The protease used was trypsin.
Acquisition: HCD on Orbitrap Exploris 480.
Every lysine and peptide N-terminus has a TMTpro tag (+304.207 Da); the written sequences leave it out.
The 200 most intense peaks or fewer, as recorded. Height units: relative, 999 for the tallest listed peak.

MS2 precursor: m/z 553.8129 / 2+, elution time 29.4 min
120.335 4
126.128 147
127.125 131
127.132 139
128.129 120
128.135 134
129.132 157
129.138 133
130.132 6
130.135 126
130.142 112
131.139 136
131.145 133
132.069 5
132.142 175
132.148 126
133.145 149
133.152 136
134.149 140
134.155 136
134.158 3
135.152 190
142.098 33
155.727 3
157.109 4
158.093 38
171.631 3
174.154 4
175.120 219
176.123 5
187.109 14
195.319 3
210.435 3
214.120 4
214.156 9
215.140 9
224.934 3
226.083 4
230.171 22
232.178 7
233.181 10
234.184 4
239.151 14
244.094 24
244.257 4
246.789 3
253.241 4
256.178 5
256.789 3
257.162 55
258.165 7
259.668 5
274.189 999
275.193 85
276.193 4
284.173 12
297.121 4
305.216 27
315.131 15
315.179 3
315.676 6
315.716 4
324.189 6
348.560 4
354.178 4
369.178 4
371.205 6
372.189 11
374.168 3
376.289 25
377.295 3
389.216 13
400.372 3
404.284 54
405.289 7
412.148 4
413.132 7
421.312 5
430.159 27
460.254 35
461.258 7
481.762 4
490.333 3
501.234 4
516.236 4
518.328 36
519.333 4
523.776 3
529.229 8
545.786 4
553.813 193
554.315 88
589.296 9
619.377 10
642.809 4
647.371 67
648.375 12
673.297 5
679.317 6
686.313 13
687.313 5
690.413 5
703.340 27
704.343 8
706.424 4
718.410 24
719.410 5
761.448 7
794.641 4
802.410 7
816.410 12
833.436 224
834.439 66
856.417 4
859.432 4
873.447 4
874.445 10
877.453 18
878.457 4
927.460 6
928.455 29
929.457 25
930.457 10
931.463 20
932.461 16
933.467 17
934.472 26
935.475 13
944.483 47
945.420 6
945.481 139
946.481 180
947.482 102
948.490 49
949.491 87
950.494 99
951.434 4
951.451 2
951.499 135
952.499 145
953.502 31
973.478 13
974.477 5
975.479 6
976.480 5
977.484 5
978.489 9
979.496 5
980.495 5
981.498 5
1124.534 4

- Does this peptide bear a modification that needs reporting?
  No modification to report.

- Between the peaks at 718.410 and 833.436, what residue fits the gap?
  A gap of 115.026 fits aspartate (D), residue mass 115.027.

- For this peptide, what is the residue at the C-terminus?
  Arginine (R)

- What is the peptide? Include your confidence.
  1. VNEADVR: 0.99

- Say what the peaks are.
  175.120 -> y1, 274.189 -> y2, 389.216 -> y3, 460.254 -> y4, 589.296 -> y5, 703.340 -> y6, 404.284 -> b1, 518.328 -> b2, 647.371 -> b3, 718.410 -> b4, 833.436 -> b5, 157.109 -> y1-H2O, 158.093 -> y1-NH3, 256.178 -> y2-H2O, 257.162 -> y2-NH3, 371.205 -> y3-H2O, 372.189 -> y3-NH3, 686.313 -> y6-NH3, 816.410 -> b5-NH3, 376.289 -> a1, 490.333 -> a2, 619.377 -> a3, 690.413 -> a4, 553.813 -> prec++, 226.083 -> NE-H2O internal, 244.094 -> NE internal, 297.121 -> NEA-H2O internal, 315.131 -> NEA internal, 430.159 -> NEAD internal, 305.216 -> cleaved tag, 126.128 -> reporter, 127.125 -> reporter, 127.132 -> reporter, 128.129 -> reporter, 128.135 -> reporter, 129.132 -> reporter, 129.138 -> reporter, 130.132 -> reporter, 130.135 -> reporter, 130.142 -> reporter, 131.139 -> reporter, 131.145 -> reporter, 132.142 -> reporter, 132.148 -> reporter, 133.145 -> reporter, 133.152 -> reporter, 134.149 -> reporter, 134.155 -> reporter, 134.158 -> reporter, 135.152 -> reporter, 176.123 -> y1 isotope, 258.165 -> y2-NH3 isotope, 275.193 -> y2 isotope, 276.193 -> y2 2nd isotope, 377.295 -> a1 isotope, 405.289 -> b1 isotope, 461.258 -> y4 isotope, 519.333 -> b2 isotope, 554.315 -> prec++ isotope, 648.375 -> b3 isotope, 687.313 -> y6-NH3 isotope, 704.343 -> y6 isotope, 719.410 -> b4 isotope, 834.439 -> b5 isotope